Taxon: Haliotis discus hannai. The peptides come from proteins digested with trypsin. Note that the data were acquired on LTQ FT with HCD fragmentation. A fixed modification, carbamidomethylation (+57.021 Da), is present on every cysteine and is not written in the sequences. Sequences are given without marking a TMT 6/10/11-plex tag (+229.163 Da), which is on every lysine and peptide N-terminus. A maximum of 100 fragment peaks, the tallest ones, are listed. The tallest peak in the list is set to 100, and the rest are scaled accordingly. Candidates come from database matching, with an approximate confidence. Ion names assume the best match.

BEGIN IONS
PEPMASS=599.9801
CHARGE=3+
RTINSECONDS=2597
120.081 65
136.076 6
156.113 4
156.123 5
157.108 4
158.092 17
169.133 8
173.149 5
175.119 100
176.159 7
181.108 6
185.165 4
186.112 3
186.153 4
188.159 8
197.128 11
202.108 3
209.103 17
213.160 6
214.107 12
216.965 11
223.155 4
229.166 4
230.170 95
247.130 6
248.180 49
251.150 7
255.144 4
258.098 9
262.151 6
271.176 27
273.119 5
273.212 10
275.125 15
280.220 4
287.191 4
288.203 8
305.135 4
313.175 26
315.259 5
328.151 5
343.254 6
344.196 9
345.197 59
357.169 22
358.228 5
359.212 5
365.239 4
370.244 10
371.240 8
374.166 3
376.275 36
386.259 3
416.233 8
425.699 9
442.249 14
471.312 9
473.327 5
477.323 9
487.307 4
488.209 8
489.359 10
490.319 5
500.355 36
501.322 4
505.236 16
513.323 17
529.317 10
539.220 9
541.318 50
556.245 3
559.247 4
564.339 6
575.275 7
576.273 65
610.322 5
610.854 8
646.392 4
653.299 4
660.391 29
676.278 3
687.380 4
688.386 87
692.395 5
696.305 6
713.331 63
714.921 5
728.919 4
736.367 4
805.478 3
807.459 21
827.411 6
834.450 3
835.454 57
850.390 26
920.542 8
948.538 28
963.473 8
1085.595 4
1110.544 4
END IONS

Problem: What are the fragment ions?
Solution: 120.08 imm. F; 157.11 y1-H2O; 158.09 y1-NH3; 169.13 PV-CO internal; 175.12 y1; 181.11 HA-CO internal; 197.13 PV internal; 209.10 HA internal; 223.16 LH-CO internal; 230.17 intact tag; 247.13 HH-CO internal; 251.15 LH internal; 273.12 y2-NH3; 275.13 HH internal; 344.20 PVF internal; 345.20 b1; 357.17 y6^2; 374.17 y3-NH3; 425.70 y7^2; 442.25 b2; 488.21 y4-NH3; 505.24 y4; 513.32 a3; 541.32 b3; 559.25 y5-NH3; 576.27 y5; 660.39 a4; 688.39 b4; 696.31 y6-NH3; 713.33 y6; 807.46 a5; 835.45 b5; 850.39 y7; 920.54 a6; 948.54 b6; 963.47 y8; 1085.60 b7; 1110.54 y9

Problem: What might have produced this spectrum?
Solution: DPVFFLHHANTDR
Probability: 99%

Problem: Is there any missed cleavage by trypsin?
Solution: It has none.

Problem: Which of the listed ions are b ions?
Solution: b1, b2, b3, b4, b5, b6 and b7.

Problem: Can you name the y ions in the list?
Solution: y1, y4, y5, y6, y7, y8 and y9.